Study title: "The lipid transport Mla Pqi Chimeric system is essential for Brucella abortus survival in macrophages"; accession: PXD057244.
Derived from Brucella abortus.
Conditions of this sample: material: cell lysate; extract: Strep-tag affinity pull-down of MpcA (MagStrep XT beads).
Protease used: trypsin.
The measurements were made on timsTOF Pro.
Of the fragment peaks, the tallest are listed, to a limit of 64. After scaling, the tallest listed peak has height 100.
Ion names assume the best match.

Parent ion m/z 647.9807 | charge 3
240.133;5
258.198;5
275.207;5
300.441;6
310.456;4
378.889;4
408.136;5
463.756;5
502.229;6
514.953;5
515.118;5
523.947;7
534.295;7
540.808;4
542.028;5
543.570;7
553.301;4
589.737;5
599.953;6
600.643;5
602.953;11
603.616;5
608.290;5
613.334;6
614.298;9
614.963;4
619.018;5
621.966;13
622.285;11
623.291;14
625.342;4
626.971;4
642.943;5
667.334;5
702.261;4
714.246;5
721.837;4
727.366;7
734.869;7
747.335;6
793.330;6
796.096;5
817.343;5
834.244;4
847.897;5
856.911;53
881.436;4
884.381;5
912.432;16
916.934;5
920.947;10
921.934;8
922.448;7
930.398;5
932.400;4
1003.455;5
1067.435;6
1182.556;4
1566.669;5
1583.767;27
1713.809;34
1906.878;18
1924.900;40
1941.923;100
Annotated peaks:
275.207	y2
613.334	y9++
614.298	y14+++
734.869	y11++
847.897	y13-H2O++
856.911	y13++
912.432	y14-NH3++
920.947	y14++
1583.767	y12
1941.923	parent
Likeliest peptide: TQEDNEFRFEELEKK
Conf.: very likely, 90%
Modifications: none; Elemental formula: C84H128N22O31; Monoisotopic mass: 1940.9116 Da; Precursor error: +4.5 ppm; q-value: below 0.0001; From protein: Cell division coordinator CpoB (cpoB, Q57BI7); Residues: 157-171; Organism: Brucella abortus